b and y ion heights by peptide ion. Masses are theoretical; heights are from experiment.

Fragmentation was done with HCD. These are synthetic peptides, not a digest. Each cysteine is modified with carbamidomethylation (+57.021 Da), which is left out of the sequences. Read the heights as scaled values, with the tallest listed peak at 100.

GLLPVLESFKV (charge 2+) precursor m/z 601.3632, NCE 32
```
118.0863   2 [y1+]
171.1128   37 [b2+]
246.1812   9 [y2+]
284.1969   14 [b3+]
381.2496   1 [b4+]
393.2496   4 [y3+]
459.7684   78 [y8++]
480.2816   11 [y4+]
516.3104   11 [y9++]
609.3243   11 [y5+]
722.4083   31 [y6+]
821.4767   13 [y7+]
918.5295   100 [y8+]
1031.6135   5 [y9+]
```

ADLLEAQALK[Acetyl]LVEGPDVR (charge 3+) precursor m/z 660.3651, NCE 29
```
175.1190   13 [y1+]
187.0713   4 [b2+]
274.1874   61 [y2+]
300.1554   43 [b3+]
413.2395   8 [b4+]
486.2671   17 [y4+]
542.2820   12 [b5+]
543.2885   90 [y5+]
548.3058   17 [b10++]
672.3311   100 [y6+]
741.3777   13 [b7+]
771.3995   60 [y7+]
812.4149   23 [b8+]
884.4836   44 [y8+]
925.4989   18 [b9+]
1054.5891   7 [y9+]
1095.6045   23 [b10+]
1238.7103   6 [y11+]
```

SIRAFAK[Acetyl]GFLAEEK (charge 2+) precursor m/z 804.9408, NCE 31
```
147.1128   50 [y1+]
201.1234   3 [b2+]
276.1554   68 [y2+]
357.2245   15 [b3+]
405.1980   25 [y3+]
408.7400   9 [b7++]
428.2616   3 [b4+]
437.2507   27 [b8++]
476.2351   54 [y4+]
510.7849   36 [b9++]
567.3269   21 [b10++]
575.3300   10 [b5+]
589.3192   18 [y5+]
602.8455   9 [b11++]
646.3671   19 [b6+]
704.8828   5 [y12++]
736.3876   3 [y6+]
793.4091   24 [y7+]
816.4727   47 [b7+]
873.4941   56 [b8+]
963.5146   13 [y8+]
1020.5625   100 [b9+]
1034.5516   12 [y9+]
1133.6466   68 [b10+]
1181.6201   4 [y10+]
1204.6837   68 [b11+]
1252.6572   13 [y11+]
1333.7263   93 [b12+]
1462.7689   47 [b13+]
```

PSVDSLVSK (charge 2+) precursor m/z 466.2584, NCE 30
```
147.1128   17 [y1+]
185.0921   39 [b2+]
234.1448   41 [y2+]
284.1605   4 [b3+]
333.2133   14 [y3+]
399.1874   14 [b4+]
446.2973   3 [y4+]
486.2195   5 [b5+]
533.3293   19 [y5+]
599.3035   8 [b6+]
648.3563   34 [y6+]
698.3719   1 [b7+]
747.4247   47 [y7+]
834.4567   100 [y8+]
```

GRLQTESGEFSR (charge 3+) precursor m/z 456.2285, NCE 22
```
175.1190   4 [y1+]
205.1133   3 [y3++]
228.1399   3 [b4++]
262.1510   10 [y2+]
278.6637   10 [b5++]
298.1454   3 [y5++]
327.2139   2 [b3+]
341.6614   16 [y6++]
343.1850   8 [b6++]
386.7010   8 [b7++]
409.2194   41 [y3+]
455.2725   23 [b4+]
479.7331   2 [b9++]
556.3202   23 [b5+]
595.2834   44 [y5+]
682.3155   100 [y6+]
685.3628   28 [b6+]
772.3948   9 [b7+]
811.3581   9 [y7+]
829.4163   5 [b8+]
912.4058   2 [y8+]
958.4589   3 [b9+]
```

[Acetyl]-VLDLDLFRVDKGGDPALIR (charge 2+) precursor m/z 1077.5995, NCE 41
```
175.1190   19 [y1+]
255.1703   6 [b2+]
288.2030   3 [y2+]
370.1973   9 [b3+]
401.2871   2 [y3+]
483.2813   4 [b4+]
569.3770   100 [y5+]
598.3083   4 [b5+]
778.9490   3 [y14++]
798.4468   2 [y8+]
893.0045   2 [y16++]
926.5418   5 [y9+]
1014.5618   2 [b8+]
1041.5687   2 [y10+]
1140.6372   1 [y11+]
1228.6572   6 [b10+]
1585.8220   8 [b14+]
```

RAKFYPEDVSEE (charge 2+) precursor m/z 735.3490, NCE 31
```
148.0604   26 [y1+]
228.1455   4 [b2+]
277.1030   18 [y2+]
356.2405   12 [b3+]
364.1351   27 [y3+]
446.7374   25 [b7++]
463.2035   4 [y4+]
503.3089   20 [b4+]
504.2509   100 [b8++]
553.7851   64 [b9++]
597.3011   44 [b10++]
661.8224   42 [b11++]
666.3722   87 [b5+]
763.4250   6 [b6+]
804.3257   39 [y7+]
892.4676   21 [b7+]
967.3891   8 [y8+]
1007.4945   82 [b8+]
1106.5629   47 [b9+]
1193.5950   20 [b10+]
1322.6376   10 [b11+]
```

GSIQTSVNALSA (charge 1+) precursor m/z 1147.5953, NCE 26
```
386.2034   16 [b4+]
487.2511   20 [b5+]
574.2831   19 [b6+]
661.3515   6 [y7+]
673.3515   29 [b7+]
762.3992   8 [y8+]
787.3945   15 [b8+]
858.4316   100 [b9+]
890.4578   9 [y9+]
971.5156   50 [b10+]
1058.5476   20 [b11+]
```

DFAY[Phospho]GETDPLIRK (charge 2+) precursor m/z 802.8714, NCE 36
```
147.1128   3 [y1+]
263.1026   44 [b2+]
303.2139   10 [y2+]
334.1397   16 [b3+]
416.2980   5 [y3+]
514.7904   2 [y9++]
529.3820   2 [y4+]
577.1694   4 [b4+]
626.4348   100 [y5+]
634.1909   1 [b5+]
636.3052   4 [y10++]
671.8238   4 [y11++]
741.4617   7 [y6+]
842.5094   10 [y7+]
971.5520   4 [y8+]
1028.5735   25 [y9+]
1271.6031   7 [y10+]
1342.6403   3 [y11+]
```

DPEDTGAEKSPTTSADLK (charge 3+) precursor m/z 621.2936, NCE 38
```
147.1128   57 [y1+]
213.0870   54 [b2+]
260.1969   100 [y2+]
342.1296   56 [b3+]
368.1978   2 [y7++]
375.2238   21 [y3+]
416.7242   15 [y8++]
446.2609   11 [y4+]
457.1565   20 [b4+]
460.2402   5 [y9++]
524.2877   4 [y10++]
533.2930   27 [y5+]
558.2042   8 [b5+]
588.8090   2 [y11++]
615.2256   5 [b6+]
634.3406   37 [y6+]
652.8383   6 [y13++]
686.2628   5 [b7+]
703.3621   10 [y14++]
735.3883   30 [y7+]
760.8755   7 [y15++]
815.3054   4 [b8+]
825.3969   5 [y16++]
832.4411   81 [y8+]
919.4731   49 [y9+]
1047.5681   13 [y10+]
1176.6107   1 [y11+]
```